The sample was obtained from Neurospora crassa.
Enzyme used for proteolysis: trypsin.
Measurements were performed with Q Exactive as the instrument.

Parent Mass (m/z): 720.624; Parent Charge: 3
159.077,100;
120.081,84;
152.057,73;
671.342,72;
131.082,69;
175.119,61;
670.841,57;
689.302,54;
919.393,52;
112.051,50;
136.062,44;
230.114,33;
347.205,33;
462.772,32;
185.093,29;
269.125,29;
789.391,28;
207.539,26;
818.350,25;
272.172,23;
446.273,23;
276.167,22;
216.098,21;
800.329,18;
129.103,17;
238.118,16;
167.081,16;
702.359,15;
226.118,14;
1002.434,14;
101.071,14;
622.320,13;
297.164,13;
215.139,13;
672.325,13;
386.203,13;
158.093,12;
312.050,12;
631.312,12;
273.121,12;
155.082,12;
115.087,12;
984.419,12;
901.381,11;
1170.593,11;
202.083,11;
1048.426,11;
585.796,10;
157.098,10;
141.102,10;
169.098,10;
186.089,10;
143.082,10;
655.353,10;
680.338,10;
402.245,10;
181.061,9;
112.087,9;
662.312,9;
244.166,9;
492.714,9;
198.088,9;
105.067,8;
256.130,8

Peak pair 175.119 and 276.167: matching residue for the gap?
Difference 101.048, in line with threonine (T) (residue mass 101.048).

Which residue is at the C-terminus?
Arginine, i.e. R.

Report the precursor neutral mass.
Taking the proton mass 1.00728 off the m/z and then multiplying by 3 gives 2158.850 Da.

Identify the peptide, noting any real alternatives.
SAASQEDNSGFM[+15.9949]TEY[+79.9663]VATR
Estimated probability: 0.99
Other contenders: -

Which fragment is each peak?
101.071 (imm Q) | 112.087 (imm R-NH3) | 115.087 (int AA-CO) | 120.081 (imm F) | 131.082 (a2) | 143.082 (int AA) | 158.093 (y1-NH3) | 159.077 (b2) | 175.119 (y1) | 198.088 (int SQ-H2O) | 202.083 (int NS) | 216.098 (int SQ) | 230.114 (b3) | 276.167 (y2) | 347.205 (y3) | 446.273 (y4) | 689.302 (y5) | 800.329 (y6-H2O) | 818.350 (y6) | 901.381 (y7-H2O) | 919.393 (y7) | 1002.434 (y8-CH4SO) | 1048.426 (y8-H2O)

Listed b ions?
b2 and b3.

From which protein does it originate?
Mitogen-activated protein kinase (mak-2, V5IKE7), residues 168 to 186.

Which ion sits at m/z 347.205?
It is y3 at m/z 347.205: the last 3 residues (ATR), charge 1+.

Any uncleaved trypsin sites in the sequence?
None present.